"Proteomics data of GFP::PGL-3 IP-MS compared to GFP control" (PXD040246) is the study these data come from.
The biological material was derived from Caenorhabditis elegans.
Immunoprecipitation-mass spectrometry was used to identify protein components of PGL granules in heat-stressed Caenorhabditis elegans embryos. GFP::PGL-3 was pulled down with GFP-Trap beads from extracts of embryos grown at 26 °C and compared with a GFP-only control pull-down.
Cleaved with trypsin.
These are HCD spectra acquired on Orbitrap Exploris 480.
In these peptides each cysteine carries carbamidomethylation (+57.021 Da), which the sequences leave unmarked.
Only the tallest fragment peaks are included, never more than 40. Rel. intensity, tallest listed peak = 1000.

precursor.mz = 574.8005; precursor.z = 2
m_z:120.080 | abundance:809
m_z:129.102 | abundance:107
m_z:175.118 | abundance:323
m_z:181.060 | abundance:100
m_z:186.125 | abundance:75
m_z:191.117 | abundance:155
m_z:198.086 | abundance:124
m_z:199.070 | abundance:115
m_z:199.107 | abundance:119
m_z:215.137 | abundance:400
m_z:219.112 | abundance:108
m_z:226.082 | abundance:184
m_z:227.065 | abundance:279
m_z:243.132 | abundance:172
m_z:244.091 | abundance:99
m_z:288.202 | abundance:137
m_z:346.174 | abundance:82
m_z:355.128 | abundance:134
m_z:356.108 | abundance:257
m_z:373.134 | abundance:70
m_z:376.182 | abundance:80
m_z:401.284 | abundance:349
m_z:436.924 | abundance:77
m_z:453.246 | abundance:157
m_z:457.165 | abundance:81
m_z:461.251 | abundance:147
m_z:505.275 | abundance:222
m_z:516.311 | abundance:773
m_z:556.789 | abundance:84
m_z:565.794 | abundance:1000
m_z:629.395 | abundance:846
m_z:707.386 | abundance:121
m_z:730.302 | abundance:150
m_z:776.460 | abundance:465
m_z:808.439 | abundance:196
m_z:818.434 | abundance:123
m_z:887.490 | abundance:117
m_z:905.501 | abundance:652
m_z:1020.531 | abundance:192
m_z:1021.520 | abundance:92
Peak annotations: y1 +R = 175.118, y2 +L = 288.202, y3 +L = 401.284, y4 +D = 516.311, y5 +I = 629.395, y6 +F = 776.460, y7 +E = 905.501, y8 +D = 1020.531, b2 +QD = 244.091, b3 +E = 373.134, y7-H2O = 887.490, b2-H2O = 226.082, b2-NH3 = 227.065, b3-NH3 = 356.108, b6-H2O = 730.302, precursor-H2O++ = 565.794, int FID = 376.182, Imm-F = 120.080
Peptide: QDEFIDLLR
Confidence: confident
Precursor error: -0.8 ppm; Intensity explained: 69%; Bond coverage: 8 of 8; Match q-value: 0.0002; Measured neutral mass: 1147.586 Da